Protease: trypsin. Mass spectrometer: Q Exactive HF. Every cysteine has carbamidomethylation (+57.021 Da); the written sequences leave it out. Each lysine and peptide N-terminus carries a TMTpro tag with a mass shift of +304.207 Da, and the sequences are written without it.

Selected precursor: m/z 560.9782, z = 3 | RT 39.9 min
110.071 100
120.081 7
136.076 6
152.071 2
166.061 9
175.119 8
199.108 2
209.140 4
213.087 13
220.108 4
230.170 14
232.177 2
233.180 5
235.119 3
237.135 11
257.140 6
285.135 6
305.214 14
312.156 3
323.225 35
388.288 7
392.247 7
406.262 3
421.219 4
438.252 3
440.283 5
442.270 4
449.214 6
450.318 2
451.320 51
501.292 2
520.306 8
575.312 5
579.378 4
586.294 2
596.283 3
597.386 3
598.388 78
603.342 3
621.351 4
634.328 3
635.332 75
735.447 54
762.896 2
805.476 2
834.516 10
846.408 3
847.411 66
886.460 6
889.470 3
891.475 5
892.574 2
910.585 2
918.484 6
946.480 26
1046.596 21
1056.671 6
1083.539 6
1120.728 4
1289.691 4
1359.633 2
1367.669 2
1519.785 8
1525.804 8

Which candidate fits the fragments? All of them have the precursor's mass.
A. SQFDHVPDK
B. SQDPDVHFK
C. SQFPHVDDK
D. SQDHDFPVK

B, which is SQDPDVHFK. Matching b and y ions: 4 for A, 12 for B, 4 for C and 6 for D.

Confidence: near certain, 99%
Ions assigned: 110.071 -> imm. H, 598.388 -> y2, 635.332 -> b3, 847.411 -> b5, 735.447 -> y3, 451.320 -> y1, 946.480 -> b6, 1046.596 -> y6, 305.214 -> tag ion, 213.087 -> internal DP, 237.135 -> internal VH, 834.516 -> y4, 520.306 -> b2, 120.081 -> imm. F, 392.247 -> b1, 285.135 -> internal HF, 1083.539 -> b7, 449.214 -> internal PDVH, 918.484 -> a6, 257.140 -> internal HF-CO, 1289.691 -> y8, 209.140 -> internal VH-CO, 312.156 -> internal PDV, 596.283 -> internal PDVHF